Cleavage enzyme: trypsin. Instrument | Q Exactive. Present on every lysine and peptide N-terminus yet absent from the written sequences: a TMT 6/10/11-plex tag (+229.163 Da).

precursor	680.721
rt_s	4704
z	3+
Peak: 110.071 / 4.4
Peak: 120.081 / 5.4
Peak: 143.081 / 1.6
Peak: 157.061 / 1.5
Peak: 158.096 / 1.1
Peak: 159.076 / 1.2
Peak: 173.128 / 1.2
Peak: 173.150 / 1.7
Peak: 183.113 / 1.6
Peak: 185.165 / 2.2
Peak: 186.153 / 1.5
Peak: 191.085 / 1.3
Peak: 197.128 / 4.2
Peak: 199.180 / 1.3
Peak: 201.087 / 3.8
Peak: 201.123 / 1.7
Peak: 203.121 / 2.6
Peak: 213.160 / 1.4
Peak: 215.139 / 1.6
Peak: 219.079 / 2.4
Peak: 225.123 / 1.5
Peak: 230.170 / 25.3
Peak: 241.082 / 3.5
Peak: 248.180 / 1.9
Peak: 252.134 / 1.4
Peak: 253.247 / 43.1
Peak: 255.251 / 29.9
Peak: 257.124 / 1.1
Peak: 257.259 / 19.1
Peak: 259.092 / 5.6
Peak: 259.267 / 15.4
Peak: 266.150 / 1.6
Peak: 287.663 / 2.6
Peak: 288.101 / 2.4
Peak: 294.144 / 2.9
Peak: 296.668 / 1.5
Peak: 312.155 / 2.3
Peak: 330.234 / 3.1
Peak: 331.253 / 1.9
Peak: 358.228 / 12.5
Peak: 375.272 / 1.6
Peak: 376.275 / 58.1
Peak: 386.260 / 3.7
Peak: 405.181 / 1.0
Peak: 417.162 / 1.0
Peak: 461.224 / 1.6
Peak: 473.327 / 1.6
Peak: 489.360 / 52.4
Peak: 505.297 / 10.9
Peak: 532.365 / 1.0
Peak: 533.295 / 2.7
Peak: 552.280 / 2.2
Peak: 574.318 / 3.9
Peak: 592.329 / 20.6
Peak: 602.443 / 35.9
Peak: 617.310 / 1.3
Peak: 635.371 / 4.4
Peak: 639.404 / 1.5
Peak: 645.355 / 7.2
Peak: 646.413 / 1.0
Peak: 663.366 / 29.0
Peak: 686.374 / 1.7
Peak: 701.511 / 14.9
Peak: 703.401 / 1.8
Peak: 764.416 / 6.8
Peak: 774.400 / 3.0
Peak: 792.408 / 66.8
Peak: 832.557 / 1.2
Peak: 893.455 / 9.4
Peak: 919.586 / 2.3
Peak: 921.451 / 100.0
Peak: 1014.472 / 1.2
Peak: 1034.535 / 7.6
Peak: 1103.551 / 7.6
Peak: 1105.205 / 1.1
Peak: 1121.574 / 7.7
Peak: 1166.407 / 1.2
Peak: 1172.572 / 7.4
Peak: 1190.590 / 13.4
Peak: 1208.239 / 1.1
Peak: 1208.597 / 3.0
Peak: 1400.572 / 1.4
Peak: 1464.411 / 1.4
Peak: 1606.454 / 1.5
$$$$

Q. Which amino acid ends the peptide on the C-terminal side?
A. Residue: lysine (K).

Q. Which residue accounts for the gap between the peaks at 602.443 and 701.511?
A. Difference 99.068, in line with valine (V) (residue mass 99.068).

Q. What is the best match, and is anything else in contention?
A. QFSAEEISSMVLIK - 99%

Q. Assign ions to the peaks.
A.
| m/z | ion |
|---|---|
| 921.451 | b6 |
| 792.408 | b5 |
| 376.275 | y1 |
| 489.360 | y2 |
| 602.443 | y3 |
| 663.366 | b4 |
| 230.170 | tag ion |
| 592.329 | b3 |
| 701.511 | y4 |
| 1190.590 | b9-H2O |
| 358.228 | b1 |
| 505.297 | b2 |
| 893.455 | a6 |
| 1121.574 | b8 |
| 1103.551 | b8-H2O |
| 1034.535 | b7 |
| 645.355 | b4-H2O |
| 764.416 | a5 |
| 259.092 | internal-EE |
| 120.081 | imm. F |
| 635.371 | a4 |
| 574.318 | b3-H2O |
| 201.087 | internal-AE |
| 241.082 | internal-EE-H2O |
| 330.234 | a1 |
| 1208.597 | b9 |
| 774.400 | b5-H2O |
| 219.079 | internal-SM |
| 919.586 | y6 |
| 185.165 | internal-VL-CO |
| 201.123 | internal-IS |
| 183.113 | internal-IS-H2O |
| 213.160 | internal-VL |
| 191.085 | internal-SM-CO |
| 159.076 | internal-SA |
| 173.128 | internal-IS-CO |
| 832.557 | y5 |
| 405.181 | internal-SSMV |
| 417.162 | internal-SAEE |

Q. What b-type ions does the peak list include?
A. b1, b2, b3, b4, b5, b6, b7, b8 and b9.

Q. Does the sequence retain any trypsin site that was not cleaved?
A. Zero.